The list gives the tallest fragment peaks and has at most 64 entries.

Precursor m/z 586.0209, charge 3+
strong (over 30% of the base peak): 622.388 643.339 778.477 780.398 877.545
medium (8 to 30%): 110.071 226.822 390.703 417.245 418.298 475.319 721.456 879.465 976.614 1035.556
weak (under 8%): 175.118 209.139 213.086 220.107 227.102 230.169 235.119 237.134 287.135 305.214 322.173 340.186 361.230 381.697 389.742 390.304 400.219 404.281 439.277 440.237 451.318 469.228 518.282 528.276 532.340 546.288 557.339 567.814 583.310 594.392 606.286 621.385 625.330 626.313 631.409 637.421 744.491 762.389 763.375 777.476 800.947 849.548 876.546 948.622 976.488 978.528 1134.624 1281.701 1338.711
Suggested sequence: [TMTpro]-VAGVIPDYSVK[TMTpro] - 90%
Modified residues: a TMTpro tag on the N-terminus and a TMTpro tag on K11
Precursor mass error: -1.1 ppm
Share of listed intensity explained: 6%
Protein match: Amine oxidase, flavin-containing (Bd2540, Q6MK71)
Location: 274-284
Stretches of unproven order: P6-Y8, S9-V10
Marked peaks:
| m/z | ion |
|---|---|
| 305.214 | intact tag |
| 404.281 | b1 |
| 451.318 | y1 |
| 475.319 | b2 |
| 532.340 | b3 |
| 631.409 | b4 |
| 637.421 | y3 |
| 744.491 | b5 |
Probably co-isolated: [TMTpro]-IGFVGVVHPELER (3+), giving y1 175.118, y3 417.245, y4 546.288, b3 622.388, y5 643.339, b4 721.456, b5 778.477, y6 780.398, b6 877.545, y7 879.465, b7 976.614, y8 978.528, y9 1035.556, y10 1134.624, y11 1281.701, y12 1338.711

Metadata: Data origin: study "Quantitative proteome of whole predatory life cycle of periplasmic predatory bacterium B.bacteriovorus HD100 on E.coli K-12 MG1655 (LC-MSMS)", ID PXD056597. The biological material was derived from Bdellovibrio bacteriovorus HD100. Conditions of this sample: strain: HD100 and K-12 MG1655; material: cell pellet; genotype: wild type; medium: Ca/HEPES buffer. Digestion of the proteins employed trypsin. The mass spectrometer was Orbitrap Fusion Lumos.